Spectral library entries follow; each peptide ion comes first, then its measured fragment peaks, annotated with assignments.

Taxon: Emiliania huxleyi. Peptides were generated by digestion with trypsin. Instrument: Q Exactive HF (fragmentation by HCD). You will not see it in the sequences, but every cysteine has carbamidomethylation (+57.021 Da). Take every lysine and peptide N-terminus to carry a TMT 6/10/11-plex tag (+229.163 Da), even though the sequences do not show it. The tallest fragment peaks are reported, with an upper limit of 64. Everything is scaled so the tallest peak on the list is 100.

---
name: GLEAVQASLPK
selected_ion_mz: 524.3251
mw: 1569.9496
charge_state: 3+
peakList:
  230.1704: 100  # tag ion
  473.3287: 95  # y2
  662.3712: 83
  600.3556: 76  # b4
  376.2759: 53  # y1
  529.3186: 31  # b3
  120.0811: 24
  248.1809: 23
  329.2387: 22
  167.0817: 19
  533.3287: 18
  699.4242: 17  # b5
  237.1680: 16  # y2^2+
  634.3762: 16  # y10-NH3^2+
  185.0922: 15
  175.1191: 13
  110.0717: 13
  179.0486: 13
  301.2438: 11
  476.3071: 11
  343.2545: 10
  136.0759: 10
  252.0980: 9
  269.1244: 8
  139.0868: 8
  489.3597: 8
  183.0767: 7
  188.1598: 7
  400.2758: 7  # b2
  176.1598: 7
  155.0816: 7
  775.4564: 7
  101.0714: 6  # Imm-Q
  572.3608: 6  # a4
  358.2287: 6
  173.1497: 6
  251.1140: 5
  447.3133: 5
  197.1287: 5
  315.2594: 5
  102.0554: 5  # Imm-E
  671.4295: 5  # a5
  228.1343: 4
  506.3185: 4
  287.1919: 4  # b1
  187.0716: 4
  433.2976: 4
  173.0560: 4
  372.2809: 4  # a2
  229.1670: 4
  610.3290: 4
  661.3666: 4
  182.0926: 4
  186.1529: 4
  501.3236: 4  # a3
  305.6689: 4
  200.1031: 4
  858.4926: 4
  141.0660: 4
  367.2289: 3
  133.0432: 3
  159.0919: 3
  300.6812: 3
  967.5424: 3  # b8-H2O
Reliability: confident

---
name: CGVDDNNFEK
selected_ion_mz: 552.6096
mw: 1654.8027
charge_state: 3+
peakList:
  230.1704: 100  # tag ion
  376.2759: 71  # y1
  120.0811: 43  # Imm-F
  447.2226: 32  # b2
  505.3185: 31  # y2
  546.2910: 17  # b3
  248.1810: 15
  390.2010: 15  # b1
  487.3081: 14  # y2-H2O
  175.1191: 14
  661.3178: 14  # b4
  518.2960: 13  # a3
  433.2974: 10
  301.2438: 9
  329.2387: 8
  188.1598: 8
  173.1498: 8
  343.2544: 7
  458.2814: 7
  362.2061: 7  # a1
  949.5861: 7
  176.1598: 7
  652.3879: 6  # y3
  110.0717: 6
  186.1531: 6
  259.6517: 6
  185.0559: 5
  776.3445: 5  # b5
  315.2594: 5
  947.5774: 5
  231.0613: 4  # internal DD
  647.4294: 4
  229.1672: 3
  301.2076: 3
  356.2127: 3
  331.2549: 3
  247.1968: 3
  158.0925: 3
  212.0668: 3
  520.8235: 3
  273.2124: 3
  562.3403: 3
  890.3880: 3  # b6
  559.3293: 3
  103.0547: 3
  175.1565: 3
  313.2439: 3
  430.2874: 3
  327.0932: 3
  136.0759: 3
  672.4115: 3
  359.2495: 3  # y1-NH3
  776.4708: 3
  419.2279: 2  # a2
  946.5765: 2
  411.1307: 2
  445.2058: 2
  155.0816: 2
  546.3817: 2
  203.0663: 2  # internal DD-CO
  317.2026: 2
  508.1473: 2
  314.1142: 2
  358.7104: 2
Reliability: confident

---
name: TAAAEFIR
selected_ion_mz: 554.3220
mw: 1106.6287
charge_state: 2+
peakList:
  230.1705: 100  # tag ion
  120.0811: 57  # Imm-F
  175.1192: 50  # y1
  136.0759: 33
  673.3720: 24  # b5
  376.2759: 23
  473.3288: 21
  110.0717: 19
  544.3297: 17  # b4
  158.0926: 16  # y1-NH3
  473.2925: 15  # b3
  248.1810: 15
  488.2558: 14
  232.1407: 12
  331.2180: 12  # b1
  435.2719: 12  # y3
  173.1498: 11
  359.2130: 10
  188.1599: 9
  186.1532: 9
  402.2555: 8  # b2
  953.5193: 7
  952.5181: 7
  820.4415: 7  # b6
  176.1599: 7
  343.2548: 7
  116.0710: 7
  115.0871: 7
  233.1649: 7
  306.1450: 6
  490.3195: 6
  271.1765: 6  # y2-NH3
  645.3773: 6  # a5
  177.1026: 6
  273.2126: 6
  334.1398: 5
  175.1565: 5
  287.1920: 5
  720.3771: 5
  301.2074: 5
  112.0874: 5  # Imm-R-NH3
  229.1672: 5
  950.5077: 5
  156.1132: 5
  585.3094: 5
  315.2595: 4
  748.3730: 4
  303.2229: 4  # a1
  288.1346: 4
  433.2971: 4
  669.4135: 4
  402.2193: 4
  169.0609: 4
  102.0554: 4  # Imm-E
  195.0766: 4
  358.2288: 4
  613.3867: 4
  155.0818: 4
  460.2603: 4
  643.3624: 3
  617.4189: 3
  635.3574: 3  # y5
  447.3142: 3
  445.2971: 3  # a3
Reliability: confident

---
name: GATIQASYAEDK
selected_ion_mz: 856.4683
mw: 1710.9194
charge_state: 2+
peakList:
  230.1705: 100  # tag ion
  376.2760: 71  # y1
  459.2766: 36  # b3
  358.2290: 27  # b2
  287.1918: 24  # b1
  700.4198: 20  # b5
  330.2340: 18  # a2
  572.3612: 18  # b4
  188.1599: 12
  415.2505: 12
  491.3029: 11  # y2
  431.2822: 11  # a3
  544.3660: 11  # a4
  771.4561: 11  # b6
  186.1532: 10
  1012.5140: 9  # y7
  259.1971: 9  # a1
  441.2662: 8  # b3-H2O
  941.4794: 8  # y6
  620.3470: 7  # y3
  173.1497: 6
  589.3875: 6
  691.3824: 6  # y4
  176.1597: 6
  248.1810: 6
  554.3505: 5  # b4-H2O
  672.4249: 5  # a5
  858.4890: 4  # b7
  229.1671: 4
  375.2730: 4
  331.2180: 4
  175.1191: 4
  136.0759: 4  # Imm-Y
  840.4774: 3  # b7-H2O
  993.5569: 3  # a8
  285.1561: 3
  1092.5873: 3  # b9
  854.4453: 3  # y5
  1336.6562: 3  # b11
  214.1189: 3
  247.1969: 2
  301.2437: 2
  1003.5419: 2  # b8-H2O
  489.3610: 2
  331.2543: 2
  1021.5499: 2  # b8
  500.3394: 2
  400.2751: 2
  356.1933: 2
  315.2593: 1
  329.2397: 1
  830.4919: 1  # a7
  301.2079: 1
  415.2872: 1
  110.0718: 1
  187.1442: 1
  175.1564: 1
  213.0872: 1
  528.3352: 1
  367.2288: 1
  158.1359: 1
  1140.5726: 1  # y8
  1554.7949: 1
  200.1033: 1  # internal QA
Reliability: confident